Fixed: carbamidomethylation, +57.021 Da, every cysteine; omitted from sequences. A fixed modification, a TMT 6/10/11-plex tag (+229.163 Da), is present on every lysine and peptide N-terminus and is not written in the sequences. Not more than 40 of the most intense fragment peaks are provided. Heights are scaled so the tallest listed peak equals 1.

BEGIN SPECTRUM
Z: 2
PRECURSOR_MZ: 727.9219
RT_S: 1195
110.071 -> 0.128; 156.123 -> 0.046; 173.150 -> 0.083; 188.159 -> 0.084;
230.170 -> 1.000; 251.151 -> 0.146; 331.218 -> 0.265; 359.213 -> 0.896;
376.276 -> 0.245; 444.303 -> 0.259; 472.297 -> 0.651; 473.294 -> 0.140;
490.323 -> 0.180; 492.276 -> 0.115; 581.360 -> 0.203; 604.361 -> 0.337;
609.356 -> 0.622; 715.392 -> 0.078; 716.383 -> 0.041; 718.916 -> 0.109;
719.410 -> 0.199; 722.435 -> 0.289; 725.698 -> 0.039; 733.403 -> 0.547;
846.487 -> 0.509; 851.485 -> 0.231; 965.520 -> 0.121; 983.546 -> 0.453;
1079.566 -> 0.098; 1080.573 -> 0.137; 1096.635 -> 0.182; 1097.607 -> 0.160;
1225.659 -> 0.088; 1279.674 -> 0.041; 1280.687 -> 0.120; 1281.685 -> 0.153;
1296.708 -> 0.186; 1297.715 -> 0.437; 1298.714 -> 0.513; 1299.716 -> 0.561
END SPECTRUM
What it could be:
- EIHLENNK [0.99]
Theoretical neutral mass: 1453.8295 Da | Error: -0.2 ppm | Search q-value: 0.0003 | From protein: Asporin (ASPN, Q9BXN1) | Position in protein: 293-300 | Protein's organism: Homo sapiens | Observed mass: 1453.829 Da | Order not shown by the fragments: none
Assigned peaks:
intact tag	230.170
b1	359.213
b2	472.297
b3	609.356
y4	733.403
y5	846.487
y6	983.546
y3	604.361
b4	722.435
a1	331.218
a2	444.303
y1	376.276
b5	851.485
a3	581.360
prec-NH3++	719.410
y7	1096.635
y2	490.323
internal IH	251.151
y2-NH3	473.294
immonium H	110.071
b6	965.520
y6++	492.276
prec-H2O++	718.916
b7	1079.566
y4-H2O	715.392
y4-NH3	716.383

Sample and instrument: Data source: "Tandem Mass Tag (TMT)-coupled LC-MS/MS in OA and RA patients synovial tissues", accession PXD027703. Sample from Homo sapiens. Recorded for this sample: run type: fraction series; material: synovial tissue; mixed groups: rheumatoid arthritis pools and osteoarthritis pools; extract: high pH reversed-phase peptide fraction. Cleaved with trypsin. The spectra come from Q Exactive, and fragmentation was by HCD.